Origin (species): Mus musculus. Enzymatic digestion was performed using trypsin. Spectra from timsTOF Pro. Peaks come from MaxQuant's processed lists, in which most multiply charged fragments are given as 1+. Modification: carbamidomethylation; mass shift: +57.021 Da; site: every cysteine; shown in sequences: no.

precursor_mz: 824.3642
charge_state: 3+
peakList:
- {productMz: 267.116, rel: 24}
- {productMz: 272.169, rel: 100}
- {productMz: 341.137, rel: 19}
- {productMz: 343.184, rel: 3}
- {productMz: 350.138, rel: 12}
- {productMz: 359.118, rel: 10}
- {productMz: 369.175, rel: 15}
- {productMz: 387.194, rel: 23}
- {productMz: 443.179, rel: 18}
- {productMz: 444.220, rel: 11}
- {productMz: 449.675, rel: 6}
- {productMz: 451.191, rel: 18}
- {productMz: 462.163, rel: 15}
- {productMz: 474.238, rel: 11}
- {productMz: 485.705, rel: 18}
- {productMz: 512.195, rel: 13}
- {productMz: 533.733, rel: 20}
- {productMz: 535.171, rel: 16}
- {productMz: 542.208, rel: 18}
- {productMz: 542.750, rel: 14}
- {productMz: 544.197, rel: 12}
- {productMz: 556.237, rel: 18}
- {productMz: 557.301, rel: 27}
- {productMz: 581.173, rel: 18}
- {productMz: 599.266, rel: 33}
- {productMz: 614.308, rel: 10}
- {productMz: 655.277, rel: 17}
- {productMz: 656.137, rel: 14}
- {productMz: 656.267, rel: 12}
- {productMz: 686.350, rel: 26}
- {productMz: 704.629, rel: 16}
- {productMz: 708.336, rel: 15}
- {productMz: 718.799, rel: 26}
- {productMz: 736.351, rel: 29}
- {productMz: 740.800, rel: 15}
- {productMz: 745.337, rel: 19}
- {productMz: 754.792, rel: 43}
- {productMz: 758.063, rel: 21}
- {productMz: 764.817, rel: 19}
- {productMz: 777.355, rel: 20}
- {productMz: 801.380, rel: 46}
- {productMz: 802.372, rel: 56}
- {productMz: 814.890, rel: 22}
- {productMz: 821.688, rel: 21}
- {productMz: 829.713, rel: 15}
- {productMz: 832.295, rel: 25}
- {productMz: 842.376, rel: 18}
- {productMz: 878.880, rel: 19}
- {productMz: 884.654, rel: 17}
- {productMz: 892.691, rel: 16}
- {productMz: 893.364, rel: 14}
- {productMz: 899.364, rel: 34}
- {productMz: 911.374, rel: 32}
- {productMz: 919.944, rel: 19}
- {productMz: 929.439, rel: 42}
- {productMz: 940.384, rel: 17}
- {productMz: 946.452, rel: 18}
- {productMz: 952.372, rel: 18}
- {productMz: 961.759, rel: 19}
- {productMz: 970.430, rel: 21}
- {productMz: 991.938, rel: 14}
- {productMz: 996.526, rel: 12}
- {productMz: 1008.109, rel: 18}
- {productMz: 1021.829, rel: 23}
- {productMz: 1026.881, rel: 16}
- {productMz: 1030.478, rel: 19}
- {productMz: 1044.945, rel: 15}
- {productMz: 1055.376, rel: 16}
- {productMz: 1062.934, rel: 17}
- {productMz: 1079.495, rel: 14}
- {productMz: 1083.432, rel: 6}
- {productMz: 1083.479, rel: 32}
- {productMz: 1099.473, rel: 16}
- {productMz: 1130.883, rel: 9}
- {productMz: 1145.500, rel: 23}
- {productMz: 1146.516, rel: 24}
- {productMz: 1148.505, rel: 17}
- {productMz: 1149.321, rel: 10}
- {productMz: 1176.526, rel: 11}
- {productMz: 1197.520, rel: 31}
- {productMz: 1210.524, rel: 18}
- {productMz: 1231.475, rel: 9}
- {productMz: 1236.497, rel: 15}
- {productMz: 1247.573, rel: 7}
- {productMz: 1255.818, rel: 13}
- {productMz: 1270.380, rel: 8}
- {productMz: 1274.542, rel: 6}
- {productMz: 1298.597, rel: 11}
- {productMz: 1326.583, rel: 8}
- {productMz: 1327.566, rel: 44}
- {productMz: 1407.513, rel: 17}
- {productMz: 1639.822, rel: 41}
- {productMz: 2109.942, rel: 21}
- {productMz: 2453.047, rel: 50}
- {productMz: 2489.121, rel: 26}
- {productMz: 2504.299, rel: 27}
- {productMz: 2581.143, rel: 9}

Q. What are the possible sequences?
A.
1) DAQM[+15.9949]VHSNALNEDTQDELGDPR	0.99

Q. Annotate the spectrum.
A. {"y2": 272.169, "y7": 801.380, "y8": 929.439, "b8": 899.364, "b11²⁺": 599.266, "b10": 1083.479, "b11": 1197.520, "y5": 557.301, "y6": 686.350, "y3": 387.194, "y10": 1145.500, "b10-NH3²⁺": 533.733, "y9": 1030.478, "y16-NH3²⁺": 878.880, "b6-NH3²⁺": 341.137, "b9²⁺": 485.705, "b9-H2O": 952.372, "b12-NH3²⁺": 655.277, "b4": 462.163, "b16²⁺": 893.364, "b5-NH3": 544.197, "y4": 444.220, "int(NED)": 359.118, "b12": 1326.583, "y11": 1274.542}

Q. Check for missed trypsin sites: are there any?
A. No, none.

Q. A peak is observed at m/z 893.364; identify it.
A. Ion: b16²⁺. m/z: 893.364. Corresponds to the first 16 residues (DAQMVHSNALNEDTQD), charge 2+.